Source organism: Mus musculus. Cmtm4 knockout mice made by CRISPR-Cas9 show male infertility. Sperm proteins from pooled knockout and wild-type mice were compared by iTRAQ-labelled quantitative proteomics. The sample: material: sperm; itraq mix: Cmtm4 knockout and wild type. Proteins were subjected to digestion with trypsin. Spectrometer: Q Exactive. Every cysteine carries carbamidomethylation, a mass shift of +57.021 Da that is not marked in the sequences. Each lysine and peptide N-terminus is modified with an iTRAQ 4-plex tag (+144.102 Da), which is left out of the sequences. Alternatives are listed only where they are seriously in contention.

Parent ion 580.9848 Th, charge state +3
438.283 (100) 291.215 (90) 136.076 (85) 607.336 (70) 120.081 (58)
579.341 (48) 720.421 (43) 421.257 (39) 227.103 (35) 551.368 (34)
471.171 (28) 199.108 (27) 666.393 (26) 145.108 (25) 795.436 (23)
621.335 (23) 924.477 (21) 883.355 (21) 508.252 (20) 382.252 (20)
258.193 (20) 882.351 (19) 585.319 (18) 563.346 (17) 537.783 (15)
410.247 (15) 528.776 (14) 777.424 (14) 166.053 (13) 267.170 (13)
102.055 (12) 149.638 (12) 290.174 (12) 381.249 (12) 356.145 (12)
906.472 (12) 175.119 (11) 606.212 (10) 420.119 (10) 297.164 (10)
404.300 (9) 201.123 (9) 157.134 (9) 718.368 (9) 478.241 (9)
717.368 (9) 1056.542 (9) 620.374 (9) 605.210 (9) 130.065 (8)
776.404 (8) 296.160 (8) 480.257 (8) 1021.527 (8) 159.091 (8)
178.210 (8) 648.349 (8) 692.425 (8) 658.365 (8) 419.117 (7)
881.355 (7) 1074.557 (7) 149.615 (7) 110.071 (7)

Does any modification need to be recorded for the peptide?
None.

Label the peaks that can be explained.
y1 +K 291.215 | y2 +F 438.283 | y3 +L 551.368 | y4 +D 666.393 | y5 +E 795.436 | y6 +E 924.477 | y7 +P 1021.527 | b1 +I 258.193 | b2 +Y 421.257 | b3 +W 607.336 | b4 +L 720.421 | y5-H2O 777.424 | y6-H2O 906.472 | a3 579.341 | a4 692.425 | internal PE-CO 199.108 | internal PE 227.103 | internal PEE 356.145 | internal PEED 471.171 | E immonium 102.055 | F immonium 120.081 | Y immonium 136.076 | W immonium 159.091 | cleaved tag 145.108

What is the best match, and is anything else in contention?
IYWLPEEDLFK
Confidence: 99%

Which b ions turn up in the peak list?
b1, b2, b3 and b4.

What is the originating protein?
Uncharacterized protein C10orf120 homolog (Q8CDT9), residues 308 to 318.

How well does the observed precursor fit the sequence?
m/z calculated: 580.9865. Resulting error: -3.0 ppm.

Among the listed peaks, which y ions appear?
y1, y2, y3, y4, y5, y6 and y7.